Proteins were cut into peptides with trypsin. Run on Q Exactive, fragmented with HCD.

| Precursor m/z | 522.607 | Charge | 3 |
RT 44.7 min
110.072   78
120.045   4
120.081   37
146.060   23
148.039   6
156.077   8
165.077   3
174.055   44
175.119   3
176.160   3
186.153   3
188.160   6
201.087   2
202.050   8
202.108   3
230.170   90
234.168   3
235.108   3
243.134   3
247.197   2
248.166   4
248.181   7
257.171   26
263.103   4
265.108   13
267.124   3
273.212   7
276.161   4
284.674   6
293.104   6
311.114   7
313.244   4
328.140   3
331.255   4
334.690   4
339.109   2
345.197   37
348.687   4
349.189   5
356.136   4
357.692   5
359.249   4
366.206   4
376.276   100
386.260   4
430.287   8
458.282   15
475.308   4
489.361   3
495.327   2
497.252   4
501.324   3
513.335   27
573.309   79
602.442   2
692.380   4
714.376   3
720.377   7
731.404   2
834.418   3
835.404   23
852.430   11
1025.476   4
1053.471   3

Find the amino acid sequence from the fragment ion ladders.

For precursor m/z 522.607 and charge 3+: neutral mass 1564.799 Da.

In the y series, reading runs from the C-terminus and begins at water plus a proton (19.018):
y1 376.276: +357.258 = K(+229.16)
y2 513.335: +137.059 = H
y 731.404: +218.069 = possibly A + M(+15.99), or M + S
From the last y ion up to MH+: 834.40 = an open gap

With a proton (1.007) as the starting point, the b ladder from the N-terminus reads:
b1 345.197: +344.190 = D with the terminal +229.16
b2 458.282: +113.085 = L/I
b3 573.309: +115.027 = D
b4 720.377: +147.068 = F
b5 835.404: +115.027 = D
b 1053.471: +218.067 = possibly A + M(+15.99), or M + S
Interval from the last b ion to the full peptide (MH+ less H2O): 494.32 = possibly H + K(+229.16)

Partial sequence: (+229.16)-DLDFD[218.067 Da]HK(+229.16). Each L may be isoleucine.

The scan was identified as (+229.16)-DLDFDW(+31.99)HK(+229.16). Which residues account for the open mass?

218.067 = W(+31.99) (calculated 218.069)
Calculated mass 1564.793 Da; observed 1564.799 Da.

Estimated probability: 90%
Assignments:
Imm-H	110.072
Imm-F	120.081
tag ion	230.170
int(DF-CO)	235.108
y_2(2+)	257.171
int(DF)	263.103
int(W(+31.99)H-CO)	328.140
b_1	345.197
int(W(+31.99)H)	356.136
y_3-NH3(2+)	357.692
y_1-NH3	359.249
y_3(2+)	366.206
y_1	376.276
a_2	430.287
b_2	458.282
y_2-H2O	495.327
y_5(2+)	497.252
y_2	513.335
b_3	573.309
a_4	692.380
y_3-NH3	714.376
b_4	720.377
y_3	731.404
b_5	835.404
a_6	1025.476
b_6	1053.471